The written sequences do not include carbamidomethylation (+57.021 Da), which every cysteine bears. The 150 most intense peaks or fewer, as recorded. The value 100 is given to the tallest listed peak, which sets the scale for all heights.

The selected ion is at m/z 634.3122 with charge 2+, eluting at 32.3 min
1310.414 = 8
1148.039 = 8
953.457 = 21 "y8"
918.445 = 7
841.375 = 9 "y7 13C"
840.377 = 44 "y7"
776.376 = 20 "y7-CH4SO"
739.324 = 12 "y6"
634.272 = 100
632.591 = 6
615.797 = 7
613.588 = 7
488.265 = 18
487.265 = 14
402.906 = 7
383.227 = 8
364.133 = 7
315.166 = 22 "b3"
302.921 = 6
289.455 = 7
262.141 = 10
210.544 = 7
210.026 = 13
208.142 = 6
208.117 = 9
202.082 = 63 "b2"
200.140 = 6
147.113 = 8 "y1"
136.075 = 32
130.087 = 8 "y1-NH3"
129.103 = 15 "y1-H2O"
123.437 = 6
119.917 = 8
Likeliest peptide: SNLITTM(+15.99)ENTK
Assignment confidence: high, 99%
Theoretical neutral mass: 1266.6126 Da; Mass error: -2.1 ppm; Intensity explained: 42%; Bonds covered: 5 of 10; Precursor neutral mass: 1266.610 Da

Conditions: The sample was digested using trypsin. Instrument = Q Exactive; fragmentation = HCD.